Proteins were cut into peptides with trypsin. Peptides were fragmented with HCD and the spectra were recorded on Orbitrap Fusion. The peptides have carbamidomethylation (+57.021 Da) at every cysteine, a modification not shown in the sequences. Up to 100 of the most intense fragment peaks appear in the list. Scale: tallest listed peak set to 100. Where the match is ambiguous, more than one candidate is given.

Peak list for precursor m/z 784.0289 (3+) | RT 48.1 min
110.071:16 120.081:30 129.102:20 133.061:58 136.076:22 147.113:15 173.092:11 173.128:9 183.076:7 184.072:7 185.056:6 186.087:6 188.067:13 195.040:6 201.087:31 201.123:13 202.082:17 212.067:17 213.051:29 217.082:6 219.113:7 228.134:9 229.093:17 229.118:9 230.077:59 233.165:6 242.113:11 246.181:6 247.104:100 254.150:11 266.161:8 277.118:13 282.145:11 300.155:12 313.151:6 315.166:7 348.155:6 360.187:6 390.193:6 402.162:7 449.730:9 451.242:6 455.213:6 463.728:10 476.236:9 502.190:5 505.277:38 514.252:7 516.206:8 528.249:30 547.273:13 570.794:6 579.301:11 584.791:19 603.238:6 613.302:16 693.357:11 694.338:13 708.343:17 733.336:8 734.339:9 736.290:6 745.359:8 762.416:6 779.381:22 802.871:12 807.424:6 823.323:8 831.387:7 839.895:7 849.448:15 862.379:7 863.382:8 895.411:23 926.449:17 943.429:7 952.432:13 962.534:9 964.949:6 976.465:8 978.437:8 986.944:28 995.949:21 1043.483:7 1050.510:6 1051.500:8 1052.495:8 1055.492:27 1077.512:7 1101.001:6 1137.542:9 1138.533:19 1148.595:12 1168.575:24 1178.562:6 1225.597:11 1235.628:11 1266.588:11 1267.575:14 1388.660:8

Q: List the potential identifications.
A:
* HKNAQEAFELGYTDGQNSINN | 0.99

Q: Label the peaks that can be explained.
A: 110.071 imm H, 120.081 imm F, 133.061 y_1, 136.076 imm Y, 173.092 internal EA-CO, 173.128 internal SI-CO, 183.076 internal EA-H2O, 184.072 internal NS-H2O, 186.087 internal NA, 201.087 internal EA, 201.123 internal SI, 202.082 internal NS, 217.082 internal TD, 219.113 internal AF, 228.134 internal IN, 229.093 y_2-H2O, 230.077 y_2-NH3, 247.104 y_2, 266.161 b_2, 277.118 internal FE, 282.145 internal ELG-H2O, 300.155 internal ELG, 315.166 internal NSI, 348.155 internal EAF, 360.187 y_3, 390.193 b_7++, 402.162 internal TDGQ, 451.242 b_4, 455.213 b_8-NH3++, 463.728 b_8++, 528.249 b_9++, 579.301 b_5, 584.791 b_10++, 613.302 b_11++, 708.343 b_6, 745.359 b_13++, 779.381 b_7, 802.871 b_14++, 831.387 b_15++, 895.411 b_16++, 926.449 b_8, 943.429 b_17-H2O++, 952.432 b_17++, 986.944 b_18-H2O++, 995.949 b_18++, 1043.483 b_19-H2O++, 1052.495 b_19++, 1055.492 b_9, 1101.001 b_20-NH3++, 1168.575 b_10, 1225.597 b_11, 1388.660 b_12
Likely interfering peptide: ASTASGELSGSLPFNK (2+), giving 147.113 y_1, 505.277 y_4, 762.416 y_7, 849.448 y_8, 962.534 y_9, 1148.595 y_11, 1235.628 y_12